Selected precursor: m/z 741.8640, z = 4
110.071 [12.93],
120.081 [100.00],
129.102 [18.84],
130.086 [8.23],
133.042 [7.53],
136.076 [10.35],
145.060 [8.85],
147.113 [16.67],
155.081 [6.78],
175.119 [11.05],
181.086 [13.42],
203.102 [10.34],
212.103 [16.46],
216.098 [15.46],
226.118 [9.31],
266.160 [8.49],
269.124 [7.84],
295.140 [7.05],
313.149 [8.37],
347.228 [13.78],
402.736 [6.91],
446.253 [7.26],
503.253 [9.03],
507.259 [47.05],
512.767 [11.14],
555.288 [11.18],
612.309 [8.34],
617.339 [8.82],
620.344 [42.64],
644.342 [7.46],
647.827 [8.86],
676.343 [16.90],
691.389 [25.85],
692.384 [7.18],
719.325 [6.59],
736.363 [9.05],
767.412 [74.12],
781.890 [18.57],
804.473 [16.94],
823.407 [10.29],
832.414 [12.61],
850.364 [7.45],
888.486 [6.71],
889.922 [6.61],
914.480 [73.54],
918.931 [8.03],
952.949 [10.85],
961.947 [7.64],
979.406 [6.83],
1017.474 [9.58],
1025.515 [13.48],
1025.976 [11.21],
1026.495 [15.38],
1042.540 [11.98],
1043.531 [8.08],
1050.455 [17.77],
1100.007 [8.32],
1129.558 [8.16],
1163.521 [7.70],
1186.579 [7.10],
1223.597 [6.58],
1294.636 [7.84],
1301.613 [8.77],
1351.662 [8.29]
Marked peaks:
ion	m/z
y(1)	147.11
y(3)	347.23
y(4)	507.26
y(5)	620.34
y(6)	767.41
y(7)	914.48
y(8)	1042.54
y(9)	1129.56
y(10)	1186.58
y(11)	1301.61
b(2)	266.16
b(7)	691.39
b(8)	804.47
b(8)++	402.74
b(9)++	446.25
b(11)++	555.29
b(12)	1223.60
b(12)++	612.31
b(13)	1294.64
b(13)++	647.83
b(14)	1351.66
b(14)++	676.34
b(16)++	781.89
b(17)++	832.41
b(18)++	889.92
b(20)++	961.95
b(21)++	1025.98
y(1)-H2O	129.10
y(1)-NH3	130.09
y(8)-NH3	1025.52
y(8)-H2O++	512.77
b(17)-H2O++	823.41
b(20)-H2O++	952.95
b(21)-NH3++	1017.47
int(GS)	145.06
int(GP)	155.08
int(PN)	212.10
int(NT)	216.10
int(AGP)	226.12
int(GPN)	269.12
int(FF)	295.14
int(PNT)	313.15
Imm-H	110.07
Imm-F	120.08
Imm-C(cam)	133.04
Peptide candidates:
1) KHTGPGILSM[Oxidation]ANAGPNTN[Deamidated]GSQFFIC[Carbamidomethyl]TVK (confident, 99%)
Elemental formula: C128H202N36O41S2; Precursor error: -0.0 ppm; Bond coverage: 19 of 27; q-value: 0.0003; Order not shown by the fragments: K1-H2, T3-I7, M10-A11, P15-N16, T26-V27

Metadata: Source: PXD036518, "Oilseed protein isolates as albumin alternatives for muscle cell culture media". Experimental condition: organism: Brassica napus; material: rapeseed protein isolate; extract: alkaline extraction, acid precipitation, soluble at pH 7.2, ultrafiltration 3 kDa. Cleavage enzyme: trypsin. Fragment spectra were generated by HCD and measured on Orbitrap Exploris 480.